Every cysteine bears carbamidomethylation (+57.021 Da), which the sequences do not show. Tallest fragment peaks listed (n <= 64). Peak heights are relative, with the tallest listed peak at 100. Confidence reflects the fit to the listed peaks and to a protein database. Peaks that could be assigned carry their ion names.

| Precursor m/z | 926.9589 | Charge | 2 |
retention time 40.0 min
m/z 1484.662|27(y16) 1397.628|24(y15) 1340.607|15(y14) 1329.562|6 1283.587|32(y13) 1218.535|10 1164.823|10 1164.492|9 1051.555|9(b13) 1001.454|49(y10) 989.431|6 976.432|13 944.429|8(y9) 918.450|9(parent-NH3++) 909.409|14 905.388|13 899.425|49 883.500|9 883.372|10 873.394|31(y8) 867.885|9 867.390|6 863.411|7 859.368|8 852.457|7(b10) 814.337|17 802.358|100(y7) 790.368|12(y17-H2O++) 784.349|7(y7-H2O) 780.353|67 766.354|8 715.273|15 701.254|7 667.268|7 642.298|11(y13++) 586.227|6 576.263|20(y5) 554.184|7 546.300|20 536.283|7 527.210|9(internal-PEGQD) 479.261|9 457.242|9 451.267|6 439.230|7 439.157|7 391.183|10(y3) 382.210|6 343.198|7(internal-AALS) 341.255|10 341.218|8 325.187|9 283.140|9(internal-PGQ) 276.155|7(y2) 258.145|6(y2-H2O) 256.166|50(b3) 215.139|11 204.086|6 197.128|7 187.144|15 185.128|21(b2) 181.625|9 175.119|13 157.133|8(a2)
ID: LAALSGGPGQGAAPEGQDEK
Reliability: 99%
Modifications: none
Chemical formula: C77H125N23O30
Theoretical neutral mass: 1851.8963 Da
Mass error: +3.8 ppm
Backbone bonds with an ion: 13 of 19
Neutral mass: 1851.903 Da
Order taken from the database: L1-A2, P8-Q10, P14-E15, G16-Q17, E19-K20

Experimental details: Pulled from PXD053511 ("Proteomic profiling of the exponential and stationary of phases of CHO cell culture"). The sample was taken from Cricetulus griseus. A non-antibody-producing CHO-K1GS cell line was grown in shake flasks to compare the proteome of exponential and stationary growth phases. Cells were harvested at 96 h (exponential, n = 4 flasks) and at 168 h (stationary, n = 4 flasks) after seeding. Experimental condition: strain: CHO-K1GS (non-antibody producing); material: cell pellet; medium: CD FortiCHO with 4 mM L-glutamine; treatment: cycloheximide before harvest; dose: 100 µg/ml for 5 min; time: 96 h (exponential phase). The sample was digested using trypsin. Note that the data were acquired on Orbitrap Eclipse with HCD fragmentation.